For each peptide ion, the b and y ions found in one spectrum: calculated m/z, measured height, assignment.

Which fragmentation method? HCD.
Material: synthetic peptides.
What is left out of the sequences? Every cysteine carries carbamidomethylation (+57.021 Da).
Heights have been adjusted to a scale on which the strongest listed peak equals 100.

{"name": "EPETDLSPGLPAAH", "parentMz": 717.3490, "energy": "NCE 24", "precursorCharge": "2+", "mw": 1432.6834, "msms": [[662.362,100,"y7"],[395.204,55,"y4"],[749.394,47,"y8"],[862.478,14,"y9"],[156.077,11,"y1"],[977.505,10,"y10"],[772.336,8,"b7"],[565.309,6,"y6"],[685.304,5,"b6"],[1039.494,5,"b10"],[1078.553,5,"y11"],[227.114,3,"y2"],[652.828,3,"y13²⁺"],[1207.595,3,"y12"],[1278.621,3,"b13"],[572.220,2,"b5"]]}

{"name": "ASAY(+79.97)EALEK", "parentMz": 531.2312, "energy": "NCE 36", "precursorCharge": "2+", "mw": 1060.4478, "msms": [[832.349,100,"y6"],[159.076,63,"b2"],[903.386,59,"y7"],[147.113,58,"y1"],[460.277,52,"y4"],[589.319,52,"y5"],[276.155,45,"y2"],[389.239,40,"y3"],[452.197,34,"y7²⁺"],[602.186,18,"b5"],[495.713,16,"y8²⁺"],[990.418,16,"y8"],[473.143,2,"b4"],[230.114,1,"b3"],[673.223,1,"b6"]]}

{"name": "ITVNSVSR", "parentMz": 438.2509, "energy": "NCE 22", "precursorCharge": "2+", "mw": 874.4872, "msms": [[661.363,100,"y6"],[562.294,51,"y5"],[215.139,47,"b2"],[762.410,47,"y7"],[448.251,15,"y4"],[331.185,10,"y6²⁺"],[381.709,8,"y7²⁺"],[361.219,6,"y3"],[262.151,5,"y2"],[175.119,2,"y1"],[428.250,2,"b4"],[314.207,1,"b3"]]}

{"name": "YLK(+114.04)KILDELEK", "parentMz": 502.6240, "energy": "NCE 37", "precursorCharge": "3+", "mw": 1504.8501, "msms": [[746.393,100,"y6"],[633.309,90,"y5"],[147.113,79,"y1"],[859.477,79,"y7"],[987.572,59,"y8"],[276.155,50,"y2"],[389.239,48,"y3"],[615.359,45,"y9²⁺"],[518.282,44,"y4"],[519.293,36,"b3"],[988.583,34,"b7"],[277.155,27,"b2"],[615.858,24,"b9²⁺"],[671.901,17,"y10²⁺"],[494.290,8,"y8²⁺"],[760.472,7,"b5"]]}

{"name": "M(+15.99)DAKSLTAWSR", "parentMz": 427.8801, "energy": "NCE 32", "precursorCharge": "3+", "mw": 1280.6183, "msms": [[448.230,100,"y3"],[519.267,90,"y4"],[620.315,54,"y5"],[262.151,44,"y2"],[175.119,22,"y1"],[820.431,18,"y7"],[263.070,9,"b2"],[733.399,9,"y6"],[334.107,8,"b3"],[549.234,7,"b5"],[662.318,3,"b6"],[224.619,2,"y3²⁺"],[260.137,2,"y4²⁺"],[462.202,2,"b4"],[474.767,2,"y8²⁺"],[510.285,2,"y9²⁺"]]}

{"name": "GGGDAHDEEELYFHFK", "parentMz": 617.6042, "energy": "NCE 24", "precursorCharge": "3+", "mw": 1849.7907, "msms": [[741.372,100,"y5"],[997.349,67,"b10"],[578.309,53,"y4"],[499.178,37,"b10²⁺"],[854.456,34,"y6"],[427.732,28,"y6²⁺"],[868.881,28,"y14²⁺"],[1110.433,26,"b11"],[868.307,25,"b9"],[371.190,24,"y5²⁺"],[555.720,23,"b11²⁺"],[779.316,20,"b14²⁺"],[294.181,19,"y2"],[747.338,18,"y11²⁺"],[431.240,16,"y3"],[782.857,15,"y12²⁺"],[434.657,11,"b9²⁺"],[983.499,11,"y7"],[492.253,10,"y7²⁺"],[739.264,10,"b8"],[852.850,10,"b15²⁺"],[115.050,8,"b2"],[840.370,8,"y13²⁺"],[147.113,7,"y1"],[637.252,7,"b12²⁺"],[287.099,6,"b4"],[678.809,6,"y10²⁺"],[495.195,5,"b6"],[610.222,5,"b7"],[172.072,4,"b3"],[1273.497,4,"b12"],[289.658,3,"y4²⁺"],[358.136,3,"b5"],[556.774,3,"y8²⁺"],[621.295,3,"y9²⁺"],[1420.565,3,"b13"],[897.392,2,"y15²⁺"],[370.136,1,"b8²⁺"],[710.786,1,"b13²⁺"],[1112.541,1,"y8"]]}